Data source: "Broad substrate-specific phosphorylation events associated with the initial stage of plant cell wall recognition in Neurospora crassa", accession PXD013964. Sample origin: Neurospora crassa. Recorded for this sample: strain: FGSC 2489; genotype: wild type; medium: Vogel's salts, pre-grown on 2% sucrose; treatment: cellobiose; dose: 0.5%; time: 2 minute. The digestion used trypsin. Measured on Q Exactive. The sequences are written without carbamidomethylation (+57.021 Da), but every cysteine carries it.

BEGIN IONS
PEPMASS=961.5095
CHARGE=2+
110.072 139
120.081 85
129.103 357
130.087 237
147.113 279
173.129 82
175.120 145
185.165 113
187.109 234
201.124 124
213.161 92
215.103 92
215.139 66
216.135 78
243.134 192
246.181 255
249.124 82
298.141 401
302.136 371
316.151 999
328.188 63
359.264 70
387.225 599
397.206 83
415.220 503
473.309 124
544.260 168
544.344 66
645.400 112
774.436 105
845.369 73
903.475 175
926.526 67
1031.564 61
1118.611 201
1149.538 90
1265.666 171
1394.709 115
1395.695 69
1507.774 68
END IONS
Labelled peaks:
120.081  immonium F
129.103  y(1)-H2O+
130.087  y(1)-NH3+
147.113  y(1)+
173.129  a(2)+
185.165  VI-CO internal
187.109  DV-CO internal
201.124  b(2)+
213.161  VI internal
215.103  DV internal
215.139  IE-CO internal
216.135  SK internal
243.134  IE internal
246.181  y(2)+
298.141  b(3)-H2O+
302.136  SDV internal
316.151  b(3)+
328.188  DVI internal
359.264  y(3)+
387.225  a(4)+
397.206  b(4)-H2O+
415.220  b(4)+
473.309  y(4)+
544.344  y(5)+
645.400  y(6)+
774.436  y(7)+
903.475  y(8)+
1031.564  y(9)+
1118.611  y(10)+
1265.666  y(11)+
1394.709  y(12)+
1507.774  y(13)+
Best match: ISDVIEFSKEETANLVK (confidence 99%)
Molecular formula: C85H140N20O30 | Precursor mass error: +0.0 ppm | Intensity explained: 89% | Bond coverage: 15 of 16 | Protein match: T-complex protein 1 subunit epsilon (NCU03980, Q7RXK1) | Position in protein: 156-172 | Taxon: Neurospora crassa | Residues whose order the peaks leave open: I1-S2